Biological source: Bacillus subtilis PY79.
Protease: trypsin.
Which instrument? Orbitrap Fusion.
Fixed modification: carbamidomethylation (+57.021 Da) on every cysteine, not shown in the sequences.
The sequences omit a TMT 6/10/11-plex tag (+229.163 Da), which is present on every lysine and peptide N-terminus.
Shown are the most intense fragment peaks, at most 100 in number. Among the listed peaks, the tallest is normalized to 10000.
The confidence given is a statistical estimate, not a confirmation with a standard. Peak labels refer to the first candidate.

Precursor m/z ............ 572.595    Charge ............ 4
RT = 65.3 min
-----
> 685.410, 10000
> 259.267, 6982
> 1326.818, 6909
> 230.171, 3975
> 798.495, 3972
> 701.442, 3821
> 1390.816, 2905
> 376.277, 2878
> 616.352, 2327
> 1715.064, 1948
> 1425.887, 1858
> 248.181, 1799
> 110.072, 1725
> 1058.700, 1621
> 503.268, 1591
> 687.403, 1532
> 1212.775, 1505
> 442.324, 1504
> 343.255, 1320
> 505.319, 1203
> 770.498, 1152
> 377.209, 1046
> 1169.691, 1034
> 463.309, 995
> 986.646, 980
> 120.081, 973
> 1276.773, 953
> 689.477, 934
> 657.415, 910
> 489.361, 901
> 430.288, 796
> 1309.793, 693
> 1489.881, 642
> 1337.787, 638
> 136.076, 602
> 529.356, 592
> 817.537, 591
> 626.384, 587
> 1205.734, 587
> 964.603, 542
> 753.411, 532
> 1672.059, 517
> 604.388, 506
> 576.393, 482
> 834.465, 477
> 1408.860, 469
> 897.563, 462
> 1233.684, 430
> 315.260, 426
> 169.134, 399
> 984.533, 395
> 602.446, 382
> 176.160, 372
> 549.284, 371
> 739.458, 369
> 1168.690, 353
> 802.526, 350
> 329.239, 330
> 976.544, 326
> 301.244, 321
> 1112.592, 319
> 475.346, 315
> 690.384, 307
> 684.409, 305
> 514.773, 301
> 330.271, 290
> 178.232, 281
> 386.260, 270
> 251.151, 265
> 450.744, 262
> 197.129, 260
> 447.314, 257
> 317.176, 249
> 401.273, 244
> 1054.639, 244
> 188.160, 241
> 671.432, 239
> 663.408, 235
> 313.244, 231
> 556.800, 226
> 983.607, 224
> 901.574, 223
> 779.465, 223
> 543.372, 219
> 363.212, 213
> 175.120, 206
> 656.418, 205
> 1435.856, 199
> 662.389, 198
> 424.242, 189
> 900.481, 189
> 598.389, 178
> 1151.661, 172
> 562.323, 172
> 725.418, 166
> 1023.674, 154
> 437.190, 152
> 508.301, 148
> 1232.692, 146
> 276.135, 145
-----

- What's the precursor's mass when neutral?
  2286.351 Da [(m/z − 1.00728) × 4].

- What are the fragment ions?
  376.28 y1 +K, 505.32 y2 +E, 604.39 y3 +V, 701.44 y4 +P, 1058.70 y5 +K, 1205.73 y6 +M(ox), 1276.77 y7 +A, 1390.82 y8 +N, 1489.88 y9 +V, 343.26 b1 +L, 442.32 b2 +V, 685.41 b4 +EN, 798.50 b5 +I, 897.56 b6 +V, 684.41 y4-NH3, 1212.78 y7-CH4SO, 1326.82 y8-CH4SO, 687.40 y8-NH3++, 1425.89 y9-CH4SO, 315.26 a1, 543.37 a3, 657.42 a4, 770.50 a5, 690.38 NAM(ox)K internal, 230.17 whole tag

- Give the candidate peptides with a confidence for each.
  LVENIVNAM(ox)KPVEK (high)
Probable co-eluting peptide: GTDLHFQSLIK, charge 3, m/z 573.01; its peaks: 489.36 y2, 503.27 b3, 602.45 y3, 616.35 b4, 689.48 y4, 753.41 b5, 817.54 y5, 900.48 b6, 964.60 y6